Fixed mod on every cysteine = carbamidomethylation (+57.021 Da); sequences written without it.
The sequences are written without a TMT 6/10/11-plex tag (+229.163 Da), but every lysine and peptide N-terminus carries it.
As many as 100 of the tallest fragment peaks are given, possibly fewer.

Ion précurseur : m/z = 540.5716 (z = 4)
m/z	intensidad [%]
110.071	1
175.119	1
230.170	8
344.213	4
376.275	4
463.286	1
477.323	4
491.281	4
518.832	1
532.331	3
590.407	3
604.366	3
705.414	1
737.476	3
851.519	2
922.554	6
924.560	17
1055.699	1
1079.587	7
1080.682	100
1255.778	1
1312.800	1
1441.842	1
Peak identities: 230.170 (cleaved tag); 376.275 (y1); 1055.699 (b5); 1255.778 (b7); 1312.800 (b8); 1441.842 (b9)
Top hit: QKIVQAEGEAEAAK
Certainty: 90%
Modified residues: only the fixed ones
Elemental formula: C86[13C]12H166N21[15N]3O29
Monoisotopic mass: 2158.2566 Da
Intensity explained: 9%
Species: Homo sapiens
Neutral mass: 2158.257 Da
Residues the ladder does not order: Q1-Q5, A6-E7, A10-A13

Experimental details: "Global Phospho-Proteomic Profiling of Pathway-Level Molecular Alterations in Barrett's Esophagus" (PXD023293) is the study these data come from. Sample: Homo sapiens. Sample details: material: esophageal biopsy; multiplexed: Barrett's esophagus, paired adjacent normal and non-Barrett's control biopsies. Protease for the digest: trypsin. Instrument = Q Exactive HF-X. Peaks come from MaxQuant's processed lists, in which most multiply charged fragments are given as 1+.